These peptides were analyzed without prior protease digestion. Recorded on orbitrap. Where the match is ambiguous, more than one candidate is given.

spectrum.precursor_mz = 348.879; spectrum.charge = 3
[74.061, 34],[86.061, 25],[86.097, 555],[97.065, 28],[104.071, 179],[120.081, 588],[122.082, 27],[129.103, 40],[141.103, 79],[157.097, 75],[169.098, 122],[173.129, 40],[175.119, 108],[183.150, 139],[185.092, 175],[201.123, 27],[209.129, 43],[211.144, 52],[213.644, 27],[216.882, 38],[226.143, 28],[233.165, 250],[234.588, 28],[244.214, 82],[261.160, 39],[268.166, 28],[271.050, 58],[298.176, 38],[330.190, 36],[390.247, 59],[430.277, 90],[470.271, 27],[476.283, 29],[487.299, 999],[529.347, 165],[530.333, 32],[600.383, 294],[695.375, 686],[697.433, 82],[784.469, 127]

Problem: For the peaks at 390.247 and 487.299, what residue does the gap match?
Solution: It works out to 97.052, which fits proline (P) (residue mass 97.053).

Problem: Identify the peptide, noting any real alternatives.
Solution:
- FISPIPSKR, 0.99

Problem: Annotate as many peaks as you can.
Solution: immonium L/I 86.097 | immonium F 120.081 | internal SP-CO 157.097 | internal IS-CO 173.129 | y1+ 175.119 | internal PI-CO 183.150 | internal SP 185.092 | internal IS 201.123 | internal PI 211.144 | a2+ 233.165 | b2+ 261.160 | internal ISP 298.176 | y3+ 390.247 | y4-NH3+ 470.271 | y4+ 487.299 | y5+ 600.383 | y6+ 697.433 | y7+ 784.469